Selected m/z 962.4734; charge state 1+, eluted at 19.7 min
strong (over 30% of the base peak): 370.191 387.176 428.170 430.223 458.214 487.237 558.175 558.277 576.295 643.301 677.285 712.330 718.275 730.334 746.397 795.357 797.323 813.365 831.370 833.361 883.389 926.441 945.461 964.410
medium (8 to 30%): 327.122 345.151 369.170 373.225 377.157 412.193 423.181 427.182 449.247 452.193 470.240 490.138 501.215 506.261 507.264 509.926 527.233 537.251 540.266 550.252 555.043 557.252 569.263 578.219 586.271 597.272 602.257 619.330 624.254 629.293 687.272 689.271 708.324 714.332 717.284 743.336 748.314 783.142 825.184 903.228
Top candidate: SEGLAQGSTL (confidence 0.99)
Mods: none
Chemical formula: C39H67N11O17
Calculated monoisotopic mass: 961.4716 Da
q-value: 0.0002
Protein match: Tyrosine-protein kinase Mer (MERTK, Q12866)
Residues: 881-890
Neutral mass: 961.466 Da
Labelled peaks: 387.176 [b4] | 430.223 [a5] | 458.214 [b5] | 487.237 [y5-H2O] | 558.277 [y6-H2O] | 569.263 [b6-NH3] | 576.295 [y6] | 586.271 [b6] | 643.301 [b7] | 712.330 [b8-H2O] | 730.334 [b8] | 746.397 [y8] | 813.365 [b9-H2O] | 831.370 [b9] | 945.461 [p-NH3]

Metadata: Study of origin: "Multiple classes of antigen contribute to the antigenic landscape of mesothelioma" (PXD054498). Taxonomy: Homo sapiens. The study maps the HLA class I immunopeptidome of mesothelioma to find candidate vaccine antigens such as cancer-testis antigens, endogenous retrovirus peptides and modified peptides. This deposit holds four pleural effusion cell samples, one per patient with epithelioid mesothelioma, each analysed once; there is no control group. Sample conditions: material: pleural effusion cells; clinical group: epithelioid malignant pleural mesothelioma; extract: HLA class I peptides (W6/32 immunoprecipitation). The experiment did not involve protease digestion of the sample. Acquired on Bruker Daltonics timsTOF series.